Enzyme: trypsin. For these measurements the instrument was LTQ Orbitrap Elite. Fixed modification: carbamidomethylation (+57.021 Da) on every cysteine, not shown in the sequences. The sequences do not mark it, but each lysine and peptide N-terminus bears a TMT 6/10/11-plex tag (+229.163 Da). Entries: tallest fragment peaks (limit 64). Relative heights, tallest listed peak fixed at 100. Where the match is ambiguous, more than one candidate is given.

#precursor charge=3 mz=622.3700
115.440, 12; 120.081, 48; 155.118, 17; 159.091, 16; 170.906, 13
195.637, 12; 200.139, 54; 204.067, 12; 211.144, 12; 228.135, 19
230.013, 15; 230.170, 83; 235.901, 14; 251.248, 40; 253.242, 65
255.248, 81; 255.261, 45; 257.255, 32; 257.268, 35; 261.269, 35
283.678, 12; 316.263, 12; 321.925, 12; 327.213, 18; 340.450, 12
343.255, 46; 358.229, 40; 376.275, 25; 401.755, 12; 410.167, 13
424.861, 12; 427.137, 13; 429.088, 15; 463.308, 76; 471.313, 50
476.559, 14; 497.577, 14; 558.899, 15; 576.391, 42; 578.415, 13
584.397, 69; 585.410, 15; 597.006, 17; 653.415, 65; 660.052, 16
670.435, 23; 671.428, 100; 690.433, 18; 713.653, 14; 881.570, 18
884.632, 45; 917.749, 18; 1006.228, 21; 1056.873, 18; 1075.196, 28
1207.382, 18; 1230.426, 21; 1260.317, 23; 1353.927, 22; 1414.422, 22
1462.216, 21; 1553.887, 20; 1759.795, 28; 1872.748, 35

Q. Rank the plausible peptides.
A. QILSPLM[Oxidation]FNLSK (secure, 99%)

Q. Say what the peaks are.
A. 671.43 b4 | 230.17 intact tag | 463.31 y2 | 584.40 b3 | 653.42 b4-H2O | 471.31 b2 | 120.08 immonium F | 576.39 y3 | 358.23 b1 | 376.28 y1 | 881.57 b6 | 690.43 y4

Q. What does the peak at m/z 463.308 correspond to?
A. The ion at m/z 463.308 is y2, corresponding to the last 2 residues (SK), charge 1+.